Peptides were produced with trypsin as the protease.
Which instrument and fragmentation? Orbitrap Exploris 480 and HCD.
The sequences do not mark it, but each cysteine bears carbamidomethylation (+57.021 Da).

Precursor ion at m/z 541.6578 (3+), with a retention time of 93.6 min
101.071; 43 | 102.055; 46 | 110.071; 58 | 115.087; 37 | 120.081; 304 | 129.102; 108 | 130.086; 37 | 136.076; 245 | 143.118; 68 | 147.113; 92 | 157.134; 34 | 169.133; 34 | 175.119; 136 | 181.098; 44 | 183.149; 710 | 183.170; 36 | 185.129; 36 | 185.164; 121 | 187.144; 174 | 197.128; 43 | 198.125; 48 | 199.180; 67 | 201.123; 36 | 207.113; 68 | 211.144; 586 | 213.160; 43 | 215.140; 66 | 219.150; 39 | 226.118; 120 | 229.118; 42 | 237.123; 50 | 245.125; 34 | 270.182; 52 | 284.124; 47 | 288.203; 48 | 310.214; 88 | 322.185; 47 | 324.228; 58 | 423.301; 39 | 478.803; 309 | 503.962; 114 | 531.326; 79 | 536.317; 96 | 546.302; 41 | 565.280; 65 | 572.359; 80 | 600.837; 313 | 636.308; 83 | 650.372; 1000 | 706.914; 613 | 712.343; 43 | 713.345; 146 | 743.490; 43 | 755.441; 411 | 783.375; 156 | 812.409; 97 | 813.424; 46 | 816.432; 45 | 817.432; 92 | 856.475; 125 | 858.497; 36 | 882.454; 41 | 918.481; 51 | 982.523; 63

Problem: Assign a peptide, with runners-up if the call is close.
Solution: LPIVEDGRLVGIVSR
Confidence in the match: very strong

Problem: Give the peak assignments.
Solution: y1 (175.12) | y5 (531.33) | y9++ (478.80) | y10++ (536.32) | y11++ (600.84) | y12++ (650.37) | y13++ (706.91) | y14++ (755.44) | y14+++ (503.96) | b2 (211.14) | b3 (324.23) | b4 (423.30) | y2-NH3 (245.13) | a2 (183.15) | int. IV-CO (185.16) | int. VE-CO (201.12) | int. IV (213.16) | int. VE (229.12) | int. LVG (270.18) | int. PIV (310.21) | Imm-E (102.06)